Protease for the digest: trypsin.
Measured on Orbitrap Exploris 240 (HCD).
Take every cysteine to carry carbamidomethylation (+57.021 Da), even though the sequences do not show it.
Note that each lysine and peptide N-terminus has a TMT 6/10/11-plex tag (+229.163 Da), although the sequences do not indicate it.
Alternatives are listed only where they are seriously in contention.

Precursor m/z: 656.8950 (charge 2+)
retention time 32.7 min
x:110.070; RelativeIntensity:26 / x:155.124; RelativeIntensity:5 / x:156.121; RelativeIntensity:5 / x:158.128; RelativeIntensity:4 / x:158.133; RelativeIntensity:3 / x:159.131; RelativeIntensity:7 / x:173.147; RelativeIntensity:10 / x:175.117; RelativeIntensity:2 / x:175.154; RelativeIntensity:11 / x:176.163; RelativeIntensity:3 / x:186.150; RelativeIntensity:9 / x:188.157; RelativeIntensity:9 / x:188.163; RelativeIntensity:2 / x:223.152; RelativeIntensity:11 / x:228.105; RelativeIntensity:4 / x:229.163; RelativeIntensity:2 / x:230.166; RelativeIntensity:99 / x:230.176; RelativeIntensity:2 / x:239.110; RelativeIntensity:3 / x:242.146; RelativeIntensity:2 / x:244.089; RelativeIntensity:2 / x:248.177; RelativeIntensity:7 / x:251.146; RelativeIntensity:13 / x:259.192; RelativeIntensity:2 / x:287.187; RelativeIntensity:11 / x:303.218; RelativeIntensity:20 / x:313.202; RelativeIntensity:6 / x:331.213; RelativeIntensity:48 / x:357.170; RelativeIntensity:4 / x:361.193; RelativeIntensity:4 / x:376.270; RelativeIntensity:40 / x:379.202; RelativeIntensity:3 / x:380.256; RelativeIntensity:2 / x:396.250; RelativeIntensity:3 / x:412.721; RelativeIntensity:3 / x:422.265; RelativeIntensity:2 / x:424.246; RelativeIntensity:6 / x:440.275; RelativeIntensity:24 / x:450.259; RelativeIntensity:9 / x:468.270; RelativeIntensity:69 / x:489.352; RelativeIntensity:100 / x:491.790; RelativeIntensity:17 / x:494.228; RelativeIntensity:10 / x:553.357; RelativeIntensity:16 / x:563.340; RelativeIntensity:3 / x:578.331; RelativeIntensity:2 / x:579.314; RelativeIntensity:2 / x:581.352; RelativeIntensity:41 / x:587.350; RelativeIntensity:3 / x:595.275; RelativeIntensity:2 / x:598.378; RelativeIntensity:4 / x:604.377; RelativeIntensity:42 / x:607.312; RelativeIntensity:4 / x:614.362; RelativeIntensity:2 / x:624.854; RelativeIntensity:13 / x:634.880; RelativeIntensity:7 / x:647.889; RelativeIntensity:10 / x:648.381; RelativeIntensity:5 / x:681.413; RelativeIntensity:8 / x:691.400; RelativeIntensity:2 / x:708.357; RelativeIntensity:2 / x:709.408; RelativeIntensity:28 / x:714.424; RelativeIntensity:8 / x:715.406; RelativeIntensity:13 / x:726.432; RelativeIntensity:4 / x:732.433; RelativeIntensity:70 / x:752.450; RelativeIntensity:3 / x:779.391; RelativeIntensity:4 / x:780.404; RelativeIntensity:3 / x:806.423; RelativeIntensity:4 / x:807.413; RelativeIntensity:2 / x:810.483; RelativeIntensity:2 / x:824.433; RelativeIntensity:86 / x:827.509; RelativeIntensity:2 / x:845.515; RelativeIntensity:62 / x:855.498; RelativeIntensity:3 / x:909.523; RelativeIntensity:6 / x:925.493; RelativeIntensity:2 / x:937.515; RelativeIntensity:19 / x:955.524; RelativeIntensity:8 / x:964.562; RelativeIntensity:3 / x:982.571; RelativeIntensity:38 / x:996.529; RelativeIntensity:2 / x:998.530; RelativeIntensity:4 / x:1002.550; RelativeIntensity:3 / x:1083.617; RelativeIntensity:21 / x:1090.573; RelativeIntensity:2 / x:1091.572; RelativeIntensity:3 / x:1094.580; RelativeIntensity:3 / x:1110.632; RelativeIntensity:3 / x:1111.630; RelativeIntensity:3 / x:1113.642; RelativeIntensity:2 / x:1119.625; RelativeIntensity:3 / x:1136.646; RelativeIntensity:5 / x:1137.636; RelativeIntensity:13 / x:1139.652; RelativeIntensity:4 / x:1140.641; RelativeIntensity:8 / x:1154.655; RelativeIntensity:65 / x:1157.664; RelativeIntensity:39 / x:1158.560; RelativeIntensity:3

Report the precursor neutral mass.
1311.775 Da; that is (m/z − 1.00728) times 2.

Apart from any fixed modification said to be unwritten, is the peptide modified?
No, none.

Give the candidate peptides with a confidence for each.
THLQDLK (very high)

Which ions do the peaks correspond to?
imm H (110.070), HL-28 internal (223.152), cleaved tag (230.166), LQ internal (242.146), QD internal (244.089), HL internal (251.146), a1 (303.218), b1 (331.213), LQD internal (357.170), y1 (376.270), HLQ internal (379.202), b5^2 (412.721), a2 (440.275), b2-18 (450.259), b2 (468.270), y2 (489.352), y6^2 (491.790), HLQD internal (494.228), a3 (553.357), b3-18 (563.340), b3 (581.352), y3-17 (587.350), y3 (604.377), precursor-18^2 (647.889), precursor-17^2 (648.381), a4 (681.413), b4-18 (691.400), b4 (709.408), y4-18 (714.424), y4-17 (715.406), y4 (732.433), b5-18 (806.423), b5-17 (807.413), b5 (824.433), y5-18 (827.509), y5 (845.515), a6 (909.523), b6 (937.515), y6-18 (964.562), y6 (982.571)

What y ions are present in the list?
y1, y2, y3, y4, y5 and y6.

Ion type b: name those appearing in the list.
b1, b2, b3, b4, b5 and b6.